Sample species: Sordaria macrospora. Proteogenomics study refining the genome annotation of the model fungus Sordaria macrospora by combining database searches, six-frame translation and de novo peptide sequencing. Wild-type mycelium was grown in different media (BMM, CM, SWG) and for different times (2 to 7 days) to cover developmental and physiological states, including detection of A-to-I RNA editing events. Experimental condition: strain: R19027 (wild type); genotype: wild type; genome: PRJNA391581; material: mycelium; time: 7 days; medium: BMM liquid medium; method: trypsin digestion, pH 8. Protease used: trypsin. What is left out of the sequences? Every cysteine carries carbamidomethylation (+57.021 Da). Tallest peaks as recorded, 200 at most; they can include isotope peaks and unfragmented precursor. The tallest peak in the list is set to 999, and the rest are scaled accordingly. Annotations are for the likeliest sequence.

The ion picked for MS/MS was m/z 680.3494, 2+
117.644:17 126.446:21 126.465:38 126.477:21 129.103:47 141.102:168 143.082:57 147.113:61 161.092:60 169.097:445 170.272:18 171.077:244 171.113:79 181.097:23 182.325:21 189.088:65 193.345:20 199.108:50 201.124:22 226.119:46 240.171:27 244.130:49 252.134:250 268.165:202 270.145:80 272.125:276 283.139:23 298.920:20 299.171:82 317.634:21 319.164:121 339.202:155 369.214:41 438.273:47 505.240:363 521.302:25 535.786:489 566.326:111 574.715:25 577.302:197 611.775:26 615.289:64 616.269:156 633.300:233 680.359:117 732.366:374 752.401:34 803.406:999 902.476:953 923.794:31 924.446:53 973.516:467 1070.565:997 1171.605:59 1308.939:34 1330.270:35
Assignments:
| m/z | ion |
|---|---|
| 129.103 | y1-H2O |
| 141.102 | int PA-CO |
| 147.113 | y1 |
| 161.092 | a2 |
| 169.097 | int PA |
| 171.077 | b2-H2O |
| 171.113 | int AV |
| 181.097 | int TP-H2O |
| 189.088 | b2 |
| 199.108 | int TP |
| 244.130 | y2-H2O |
| 252.134 | int TPA-H2O |
| 268.165 | int PAV |
| 270.145 | int TPA |
| 272.125 | b3-H2O |
| 299.171 | int AVQ |
| 319.164 | y3 |
| 339.202 | int PAVA |
| 369.214 | int TPAV |
| 438.273 | int PAVAV |
| 505.240 | y4 |
| 535.786 | y10^2 |
| 577.302 | y11-H2O^2 |
| 615.289 | y5-H2O |
| 616.269 | y5-NH3 |
| 633.300 | y5 |
| 732.366 | y6 |
| 803.406 | y7 |
| 902.476 | y8 |
| 973.516 | y9 |
| 1070.565 | y10 |
| 1171.605 | y11 |
Peptide: TSTPAVAVQWGDK, very high
Modifications: none | Molecular formula: C60H94N16O20 | Precursor mass error: +0.9 ppm | Protein match: Pre-mRNA-processing factor 19 (SMACR_02058, A0A8S8ZQC8) | Observed mass: 1358.684 Da | Order taken from the database: T1-S2, G11-D12